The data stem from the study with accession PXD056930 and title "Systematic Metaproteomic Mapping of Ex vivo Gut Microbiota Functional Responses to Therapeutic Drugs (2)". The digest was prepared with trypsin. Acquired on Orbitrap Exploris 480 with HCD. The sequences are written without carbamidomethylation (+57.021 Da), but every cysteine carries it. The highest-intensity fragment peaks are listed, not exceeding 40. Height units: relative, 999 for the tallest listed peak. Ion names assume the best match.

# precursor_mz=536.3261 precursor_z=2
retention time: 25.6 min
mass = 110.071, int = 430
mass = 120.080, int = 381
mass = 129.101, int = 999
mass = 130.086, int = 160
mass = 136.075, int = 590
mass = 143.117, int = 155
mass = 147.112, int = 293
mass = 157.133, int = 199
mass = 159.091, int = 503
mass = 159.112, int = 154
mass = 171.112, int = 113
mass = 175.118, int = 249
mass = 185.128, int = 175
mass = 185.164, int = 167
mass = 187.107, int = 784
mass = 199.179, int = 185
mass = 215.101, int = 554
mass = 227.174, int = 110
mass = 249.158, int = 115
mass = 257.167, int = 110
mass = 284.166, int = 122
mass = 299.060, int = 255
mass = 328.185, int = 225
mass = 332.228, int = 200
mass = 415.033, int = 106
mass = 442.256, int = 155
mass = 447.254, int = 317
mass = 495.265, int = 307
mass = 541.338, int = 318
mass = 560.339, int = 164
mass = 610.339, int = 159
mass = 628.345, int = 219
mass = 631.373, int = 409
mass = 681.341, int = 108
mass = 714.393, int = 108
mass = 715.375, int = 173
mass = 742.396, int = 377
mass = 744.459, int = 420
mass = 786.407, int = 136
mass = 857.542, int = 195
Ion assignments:
129.101	y1-H2O
130.086	y1-NH3
147.112	y1
187.107	a2
215.101	b2
328.185	b3
332.228	y3
447.254	y4
560.339	y5
631.373	y6
744.459	y7
857.542	y8
ID: DVILALN[Deamidated]GKK (prob. 99%)
Chemical formula: C48H86N12O15; Monoisotopic mass: 1070.6336 Da; Precursor mass error: +3.8 ppm; Share of listed intensity explained: 43%; Cleavages seen: 7 of 9; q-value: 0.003; Residues the ladder does not order: D1-V2, G8-K9